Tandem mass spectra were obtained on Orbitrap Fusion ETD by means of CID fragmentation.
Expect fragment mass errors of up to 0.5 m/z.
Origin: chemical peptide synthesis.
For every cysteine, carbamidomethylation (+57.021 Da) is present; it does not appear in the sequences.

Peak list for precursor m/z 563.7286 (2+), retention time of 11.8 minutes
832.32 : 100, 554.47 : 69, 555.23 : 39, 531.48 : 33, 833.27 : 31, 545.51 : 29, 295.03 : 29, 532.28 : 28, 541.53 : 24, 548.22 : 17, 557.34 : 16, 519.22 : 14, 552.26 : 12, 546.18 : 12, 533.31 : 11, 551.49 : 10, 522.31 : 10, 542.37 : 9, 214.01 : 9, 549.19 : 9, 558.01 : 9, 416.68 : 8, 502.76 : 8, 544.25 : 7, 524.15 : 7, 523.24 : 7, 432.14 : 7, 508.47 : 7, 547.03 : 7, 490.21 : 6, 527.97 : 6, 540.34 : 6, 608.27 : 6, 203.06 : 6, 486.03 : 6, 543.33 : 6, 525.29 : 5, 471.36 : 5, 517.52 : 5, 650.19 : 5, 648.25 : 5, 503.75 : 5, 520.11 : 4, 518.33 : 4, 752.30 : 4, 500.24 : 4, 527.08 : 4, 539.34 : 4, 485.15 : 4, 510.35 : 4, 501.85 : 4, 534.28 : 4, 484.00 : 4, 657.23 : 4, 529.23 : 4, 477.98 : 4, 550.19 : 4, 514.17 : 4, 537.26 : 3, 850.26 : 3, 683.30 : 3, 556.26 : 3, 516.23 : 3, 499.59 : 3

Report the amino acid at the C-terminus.
Arginine, R.

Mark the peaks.
432.14 is y4, 519.22 is y5 +S, 648.25 is y6 +E, 832.32 is y8 +PS, 416.68 is y8++, 295.03 is b2 +M[+15.9949]M[+15.9949], 608.27 is b5 +PSE, 752.30 is b7 +SG, 554.47 is precursor-H2O++, 520.11 is y5 iso1, 833.27 is y8 iso1

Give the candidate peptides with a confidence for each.
M[+15.9949]M[+15.9949]PSESGAER (99%)

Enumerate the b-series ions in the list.
b2, b5 and b7.